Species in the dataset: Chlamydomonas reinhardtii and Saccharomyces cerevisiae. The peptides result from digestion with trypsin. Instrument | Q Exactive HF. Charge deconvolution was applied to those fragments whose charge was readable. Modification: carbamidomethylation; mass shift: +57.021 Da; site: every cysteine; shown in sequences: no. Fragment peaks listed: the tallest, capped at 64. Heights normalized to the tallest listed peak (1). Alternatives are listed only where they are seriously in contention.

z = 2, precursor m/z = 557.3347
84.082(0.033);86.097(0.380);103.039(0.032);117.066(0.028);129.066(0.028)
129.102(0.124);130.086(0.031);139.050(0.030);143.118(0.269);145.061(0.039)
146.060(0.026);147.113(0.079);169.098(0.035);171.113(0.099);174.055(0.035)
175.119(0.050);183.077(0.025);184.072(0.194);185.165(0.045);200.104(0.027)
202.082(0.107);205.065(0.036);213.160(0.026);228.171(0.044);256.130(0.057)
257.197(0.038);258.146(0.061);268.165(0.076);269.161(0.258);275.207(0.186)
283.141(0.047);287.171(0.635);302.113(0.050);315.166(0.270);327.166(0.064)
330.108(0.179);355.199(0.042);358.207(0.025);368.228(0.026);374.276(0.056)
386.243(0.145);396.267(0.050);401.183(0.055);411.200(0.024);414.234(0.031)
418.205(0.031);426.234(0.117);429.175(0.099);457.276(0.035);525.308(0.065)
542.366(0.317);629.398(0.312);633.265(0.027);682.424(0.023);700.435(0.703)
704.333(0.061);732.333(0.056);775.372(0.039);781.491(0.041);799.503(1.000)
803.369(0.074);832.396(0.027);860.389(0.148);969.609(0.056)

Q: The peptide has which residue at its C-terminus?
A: K = lysine.

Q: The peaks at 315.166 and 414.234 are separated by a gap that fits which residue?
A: With a residue mass of 99.068, valine (V) matches the gap of 99.068.

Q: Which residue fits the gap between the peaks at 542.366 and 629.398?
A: For a gap of 87.032, the match is serine (S), with residue mass 87.032.

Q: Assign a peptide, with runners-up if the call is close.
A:
  GSGIVASPAVKK, probability 99%

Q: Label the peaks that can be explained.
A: y1 (147.113), y2 (275.207), y3 (374.276), y5 (542.366), y6 (629.398), y7 (700.435), y8 (799.503), y10 (969.609), b2 (145.061), b3 (202.082), b4 (315.166), b5 (414.234), y1-H2O (129.102), y1-NH3 (130.086), y2-H2O (257.197), y7-H2O (682.424), y8-H2O (781.491), b3-H2O (184.072), a2 (117.066), a4 (287.171), internal-GI-CO (143.118), internal-PA (169.098), internal-GI (171.113), internal-IV-CO (185.165), internal-IV (213.160), internal-VK (228.171), internal-ASP (256.130), internal-SGI (258.146), internal-PAV (268.165), internal-ASPA (327.166), internal-VASP (355.199), imm. K-NH3 (84.082), imm. L/I (86.097)

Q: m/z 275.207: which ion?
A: Assignment for m/z 275.207: y2, i.e. the last 2 residues (KK), charge 1+.

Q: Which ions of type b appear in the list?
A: b2, b3, b4 and b5.

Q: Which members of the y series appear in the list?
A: y1, y2, y3, y5, y6, y7, y8 and y10.

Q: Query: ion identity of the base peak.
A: m/z 799.503 is labelled y8, which refers to the last 8 residues (VASPAVKK), charge 1+.